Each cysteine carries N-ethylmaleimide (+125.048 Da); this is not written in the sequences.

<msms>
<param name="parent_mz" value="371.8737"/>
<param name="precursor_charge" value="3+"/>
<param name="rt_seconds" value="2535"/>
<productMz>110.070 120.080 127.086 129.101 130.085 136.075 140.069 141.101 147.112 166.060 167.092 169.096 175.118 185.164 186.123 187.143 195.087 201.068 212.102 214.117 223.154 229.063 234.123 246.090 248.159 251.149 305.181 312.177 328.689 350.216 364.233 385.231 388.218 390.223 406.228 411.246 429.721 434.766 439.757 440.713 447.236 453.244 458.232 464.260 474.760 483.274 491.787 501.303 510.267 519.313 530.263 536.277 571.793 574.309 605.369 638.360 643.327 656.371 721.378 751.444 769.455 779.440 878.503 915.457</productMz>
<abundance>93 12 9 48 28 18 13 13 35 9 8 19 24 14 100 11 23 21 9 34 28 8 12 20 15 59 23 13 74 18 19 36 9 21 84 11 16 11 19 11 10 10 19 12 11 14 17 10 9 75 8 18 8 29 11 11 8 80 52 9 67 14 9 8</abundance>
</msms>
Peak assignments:
147.112 → y1
248.159 → y2
305.181 → y3
406.228 → y4
519.313 → y5
656.371 → y6
328.689 → y6++
769.455 → y7
385.231 → y7++
434.766 → y8++
491.787 → y9++
246.090 → b2
129.101 → y1-H2O
130.085 → y1-NH3
388.218 → y4-H2O
501.303 → y5-H2O
638.360 → y6-H2O
751.444 → y7-H2O
483.274 → y9-NH3++
229.063 → b2-NH3
186.123 → internal NV-CO
214.117 → internal NV
223.154 → internal LH-CO
251.149 → internal LH
350.216 → internal VLH
364.233 → internal LHI
464.260 → internal NVLH
110.070 → H immonium
Best candidate: MNVLHITGTK
Probability: 99%
PTMs: none
Elemental formula: C48H84N14O14S
Monoisotopic mass: 1112.6012 Da
Precursor error: -1.7 ppm
Intensity explained: 66%
Backbone bonds with an ion: 9 of 9
Precursor neutral mass: 1112.599 Da
Order not fixed by the main ion series: none

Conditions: Organisms in this study: Yarrowia lipolytica and Rhodotorula toruloides. Digestion was done with trypsin. The fragments were produced by HCD.